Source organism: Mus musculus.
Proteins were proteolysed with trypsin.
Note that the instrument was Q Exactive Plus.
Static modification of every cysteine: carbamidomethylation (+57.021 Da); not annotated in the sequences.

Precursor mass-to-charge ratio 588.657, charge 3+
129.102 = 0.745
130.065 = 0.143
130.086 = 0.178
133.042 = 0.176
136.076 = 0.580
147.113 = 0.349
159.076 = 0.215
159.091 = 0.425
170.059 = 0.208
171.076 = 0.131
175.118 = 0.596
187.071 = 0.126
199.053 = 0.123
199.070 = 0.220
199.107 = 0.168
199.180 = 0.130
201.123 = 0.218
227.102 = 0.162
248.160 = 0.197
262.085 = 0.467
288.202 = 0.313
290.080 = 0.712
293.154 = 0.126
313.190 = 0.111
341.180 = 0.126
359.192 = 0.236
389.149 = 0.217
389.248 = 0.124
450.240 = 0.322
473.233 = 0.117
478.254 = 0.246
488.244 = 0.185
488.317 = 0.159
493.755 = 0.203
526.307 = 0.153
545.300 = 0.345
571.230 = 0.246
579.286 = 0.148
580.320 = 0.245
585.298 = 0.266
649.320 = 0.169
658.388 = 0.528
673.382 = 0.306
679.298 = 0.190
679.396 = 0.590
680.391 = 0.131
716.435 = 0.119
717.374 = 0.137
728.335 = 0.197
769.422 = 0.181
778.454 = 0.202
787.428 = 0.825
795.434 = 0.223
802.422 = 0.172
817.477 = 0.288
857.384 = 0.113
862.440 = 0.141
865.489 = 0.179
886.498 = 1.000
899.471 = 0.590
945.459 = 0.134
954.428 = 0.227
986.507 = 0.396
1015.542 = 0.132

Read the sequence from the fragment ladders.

The precursor is at m/z 588.657, its charge is 3+, and its neutral mass is 1762.949 Da.

Here is the y series, read from the C-terminus and starting from water plus a proton (19.018):
y1 175.118: +156.100 = R
y2 288.202: +113.084 = L/I
y3 389.248: +101.046 = T
y4 526.307: +137.059 = H
y5 673.382: +147.075 = F
y6 802.422: +129.040 = E
y7 899.471: +97.049 = P
y8 986.507: +87.036 = S
Intact peptide (MH+) less the final y ion: 777.45 = an unresolved gap

b series | from N-terminus | start H+ (1.007):
b(n) 580.320: +579.313 = an unresolved gap
b(n) 679.396: +99.076 = V
b(n) 778.454: +99.058 = V
b(n) 865.489: +87.035 = S

These steps get as far as <579.313>VVSPEFHTLR, leaving the gaps open. L is written for L/I.

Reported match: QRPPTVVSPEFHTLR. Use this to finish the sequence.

579.313 Da is QRPPT, whose residues add up to 579.313.
Calculated mass 1762.948 Da; observed 1762.949 Da.

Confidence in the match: almost certain
Peaks accounted for: 175.118 (y1), 288.202 (y2), 389.248 (y3), 450.240 (y7++), 493.755 (y8++), 526.307 (y4), 580.320 (b5), 673.382 (y5), 679.396 (b6), 778.454 (b7), 795.434 (b14++), 802.422 (y6), 865.489 (b8), 899.471 (y7), 986.507 (y8)